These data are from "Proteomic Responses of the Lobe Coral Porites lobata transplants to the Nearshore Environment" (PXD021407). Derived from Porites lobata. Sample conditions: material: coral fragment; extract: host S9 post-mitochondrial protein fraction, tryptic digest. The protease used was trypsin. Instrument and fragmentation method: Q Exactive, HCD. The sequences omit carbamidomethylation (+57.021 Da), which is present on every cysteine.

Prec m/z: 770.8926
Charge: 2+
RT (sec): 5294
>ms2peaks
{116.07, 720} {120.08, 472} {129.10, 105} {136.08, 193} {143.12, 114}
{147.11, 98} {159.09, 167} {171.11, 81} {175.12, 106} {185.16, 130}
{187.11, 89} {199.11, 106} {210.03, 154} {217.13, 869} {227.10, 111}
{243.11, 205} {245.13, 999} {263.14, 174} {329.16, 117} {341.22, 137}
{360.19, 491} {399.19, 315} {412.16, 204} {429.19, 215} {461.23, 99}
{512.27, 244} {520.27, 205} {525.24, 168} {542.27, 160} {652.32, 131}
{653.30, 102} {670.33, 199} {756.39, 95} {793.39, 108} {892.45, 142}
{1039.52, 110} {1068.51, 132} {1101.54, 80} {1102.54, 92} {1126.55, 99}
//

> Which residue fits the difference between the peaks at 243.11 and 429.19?
That is a gap of 186.08, so it matches tryptophan (W) (residue mass 186.08).

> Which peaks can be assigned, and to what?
{"116.07": "y1", "263.14": "y2", "360.19": "y3", "243.11": "b2", "429.19": "b3", "542.27": "b4", "670.33": "b5", "1068.51": "b9", "245.13": "y2-H2O", "756.39": "y7-H2O", "412.16": "b3-NH3", "525.24": "b4-NH3", "652.32": "b5-H2O", "653.30": "b5-NH3", "171.11": "PT-CO internal", "199.11": "PT internal", "399.19": "PTAE internal", "512.27": "PTAEL internal", "120.08": "imm F", "159.09": "imm W"}

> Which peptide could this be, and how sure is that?
QNWLQPTAELPFP - very strong

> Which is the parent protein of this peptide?
Phytanoyl-CoA dioxygenase domain-containing protein 1 (PLOB_00028442, A0ABN8NU73), residues 276 to 288.